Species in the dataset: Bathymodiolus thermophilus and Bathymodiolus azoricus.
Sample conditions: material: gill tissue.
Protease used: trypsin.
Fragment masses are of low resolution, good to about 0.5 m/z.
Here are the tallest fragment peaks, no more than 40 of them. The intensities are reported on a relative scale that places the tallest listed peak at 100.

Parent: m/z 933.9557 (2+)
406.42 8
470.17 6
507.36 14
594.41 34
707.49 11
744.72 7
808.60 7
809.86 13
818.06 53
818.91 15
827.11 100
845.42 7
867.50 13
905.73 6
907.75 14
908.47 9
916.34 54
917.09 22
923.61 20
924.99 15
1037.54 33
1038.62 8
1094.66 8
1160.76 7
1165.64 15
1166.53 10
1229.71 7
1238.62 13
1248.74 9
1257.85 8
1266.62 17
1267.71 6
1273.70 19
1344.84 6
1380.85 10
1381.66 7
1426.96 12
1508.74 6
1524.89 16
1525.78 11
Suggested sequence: TIQGSNTQNDTLSTTSAK
Probability correct: 99%
Modified residues: none
Elemental formula: C74H127N23O33
Explained intensity: 67%
Cleavages seen: 12 of 17
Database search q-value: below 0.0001
Observed mass: 1865.897 Da
Fragment assignments: {"y4+": 406.42, "b5-NH3+": 470.17, "y5+": 507.36, "y6+": 594.41, "y7+": 707.49, "y8+": 808.60, "y16-H2O++": 818.06, "y16++": 827.11, "y9-H2O+": 905.73, "y9+": 923.61, "parent-H2O++": 924.99, "y10+": 1037.54, "y10+ iso1": 1038.62, "b11+": 1160.76, "y11+": 1165.64, "y11+ iso1": 1166.53, "y12-H2O+": 1248.74, "y12+": 1266.62, "y12+ iso1": 1267.71, "b12+": 1273.70, "y13+": 1380.85, "y13+ iso1": 1381.66, "y15+": 1524.89, "y15+ iso1": 1525.78}